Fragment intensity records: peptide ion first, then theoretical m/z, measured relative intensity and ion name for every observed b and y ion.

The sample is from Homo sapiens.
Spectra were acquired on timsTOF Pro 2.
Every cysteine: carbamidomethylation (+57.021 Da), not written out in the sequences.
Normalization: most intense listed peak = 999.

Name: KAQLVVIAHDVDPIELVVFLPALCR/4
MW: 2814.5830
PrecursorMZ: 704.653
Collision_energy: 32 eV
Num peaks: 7
616.324 300 y5
645.364 414 b12^2
729.408 757 y6
871.496 999 b16^2
876.476 385 y7
970.564 657 b18^2
1074.613 614 y9

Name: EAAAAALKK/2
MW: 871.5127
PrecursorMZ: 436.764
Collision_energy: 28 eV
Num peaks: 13
201.087 79 b2
272.124 181 b3
275.208 260 y2
343.161 80 b4
388.292 165 y3
414.198 61 b5
459.329 455 y4
485.235 65 b6
530.366 999 y5
601.403 564 y6
672.440 501 y7
726.414 39 b8
743.477 170 y8

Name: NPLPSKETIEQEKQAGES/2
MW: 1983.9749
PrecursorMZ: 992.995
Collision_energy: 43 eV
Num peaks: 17
325.187 843 b3
422.240 111 b4
491.210 999 y5
509.272 244 b5
619.305 500 y6
748.347 566 y7
766.409 422 b7
867.457 766 b8
876.406 389 y8
980.541 455 b9
1005.448 166 y9
1109.584 544 b10
1219.580 222 y11
1348.623 111 y12
1366.685 111 b12
1494.780 111 b13
1660.802 266 y15